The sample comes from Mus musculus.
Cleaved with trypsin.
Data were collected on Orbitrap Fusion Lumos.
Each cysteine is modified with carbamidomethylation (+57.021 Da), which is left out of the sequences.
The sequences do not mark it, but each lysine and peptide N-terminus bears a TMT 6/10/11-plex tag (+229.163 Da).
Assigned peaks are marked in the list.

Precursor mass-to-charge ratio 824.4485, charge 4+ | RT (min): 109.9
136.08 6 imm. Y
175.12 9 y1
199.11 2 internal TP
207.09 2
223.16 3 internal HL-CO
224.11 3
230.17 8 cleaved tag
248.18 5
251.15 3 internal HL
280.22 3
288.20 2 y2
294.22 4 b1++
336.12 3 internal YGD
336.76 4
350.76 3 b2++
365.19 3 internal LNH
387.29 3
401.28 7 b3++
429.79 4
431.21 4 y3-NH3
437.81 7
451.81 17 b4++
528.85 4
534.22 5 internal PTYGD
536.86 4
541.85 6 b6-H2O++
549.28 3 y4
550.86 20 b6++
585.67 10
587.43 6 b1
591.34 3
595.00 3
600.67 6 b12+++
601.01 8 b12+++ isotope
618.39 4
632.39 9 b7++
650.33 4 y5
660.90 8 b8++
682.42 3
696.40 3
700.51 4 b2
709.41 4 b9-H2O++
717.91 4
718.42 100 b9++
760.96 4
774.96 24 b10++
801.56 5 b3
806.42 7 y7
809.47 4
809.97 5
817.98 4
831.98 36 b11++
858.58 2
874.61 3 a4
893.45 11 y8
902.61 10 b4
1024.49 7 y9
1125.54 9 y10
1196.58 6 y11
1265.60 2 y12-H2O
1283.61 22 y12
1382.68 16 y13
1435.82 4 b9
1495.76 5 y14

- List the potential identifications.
  KLTTPTYGDLNHLVSATMSGVTTCLR
Chance of being right: 99%

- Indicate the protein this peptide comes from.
  Tubulin beta-4A chain (Tubb4a, Q9D6F9), residues 216 to 241; it is shared, with other genes numbering 4.